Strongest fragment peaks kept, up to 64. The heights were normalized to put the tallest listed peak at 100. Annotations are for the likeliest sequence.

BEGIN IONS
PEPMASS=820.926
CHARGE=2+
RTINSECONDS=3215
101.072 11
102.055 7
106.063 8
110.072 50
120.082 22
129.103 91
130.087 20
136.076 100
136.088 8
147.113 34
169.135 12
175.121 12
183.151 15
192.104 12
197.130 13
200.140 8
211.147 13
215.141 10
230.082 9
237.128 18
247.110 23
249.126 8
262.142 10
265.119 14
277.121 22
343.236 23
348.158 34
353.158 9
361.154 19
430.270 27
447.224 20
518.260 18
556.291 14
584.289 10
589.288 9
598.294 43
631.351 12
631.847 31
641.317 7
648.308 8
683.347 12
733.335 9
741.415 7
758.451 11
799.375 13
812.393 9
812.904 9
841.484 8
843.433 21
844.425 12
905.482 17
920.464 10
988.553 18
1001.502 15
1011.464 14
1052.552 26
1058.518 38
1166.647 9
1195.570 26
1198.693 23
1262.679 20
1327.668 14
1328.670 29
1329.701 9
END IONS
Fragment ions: 136.08 [imm(Y)] | 129.10 [y1-H2O+] | 147.11 [y1+] | 631.85 [y11++] | 430.27 [y4+] | 1052.55 [y9+] | 247.11 [b2-H2O+] | 343.24 [y3+] | 1198.69 [y11-CH4SO+] | 120.08 [imm(F)] | 1262.68 [y11+] | 130.09 [y1-NH3+] | 361.15 [b3-H2O+] | 237.13 [a2+] | 988.55 [y9-CH4SO+] | 518.26 [y9-NH3++] | 905.48 [y8+] | 265.12 [b2+] | 1011.46 [b8+] | 758.45 [y7+] | 101.07 [imm(Q)] | 841.48 [y8-CH4SO+] | 741.42 [y7-NH3+]
Suggested sequence: YTNPLFM[Oxidation]QSISPVK (confidence 0.99)
PTMs: oxidation on M7
Explained intensity: 49%
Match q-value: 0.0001
Source protein: SRP-independent targeting protein 3 (PHO88, P38264)
Species: Saccharomyces cerevisiae
Measured neutral mass: 1639.837 Da

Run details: Source organism: Saccharomyces cerevisiae. The digest was prepared with trypsin. Tandem mass spectra were obtained by HCD.